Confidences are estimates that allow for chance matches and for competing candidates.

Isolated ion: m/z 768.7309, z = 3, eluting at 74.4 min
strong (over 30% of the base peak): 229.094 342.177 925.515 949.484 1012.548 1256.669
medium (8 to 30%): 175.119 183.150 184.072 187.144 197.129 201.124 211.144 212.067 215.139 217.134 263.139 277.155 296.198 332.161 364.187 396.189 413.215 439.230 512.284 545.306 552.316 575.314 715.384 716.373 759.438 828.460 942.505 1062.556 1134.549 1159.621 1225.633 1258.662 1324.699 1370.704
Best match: NNLAVYGTTNPFSPLYLYTR
Probability correct: 99%
Mass error: +5.3 ppm; Intensity explained: 58%; Bond coverage: 14 of 19; Residues whose order the peaks leave open: Y6-T9, Y18-T19
Explained peaks: 925.515: y7, 1012.548: y8, 1256.669: y10, 229.094: b2, 342.177: b3, 715.384: y5, 413.215: b4, 175.119: y1, 1159.621: y9, 439.230: y3, 332.161: internal PFS, 263.139: internal VY, 552.316: y4, 211.144: internal PL, 828.460: y6, 212.067: b2-NH3, 396.189: b4-NH3, 183.150: internal PL-CO, 512.284: b5, 277.155: internal LY, 1370.704: y11

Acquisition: The enzyme used for digestion was trypsin. Fragmentation technique: HCD.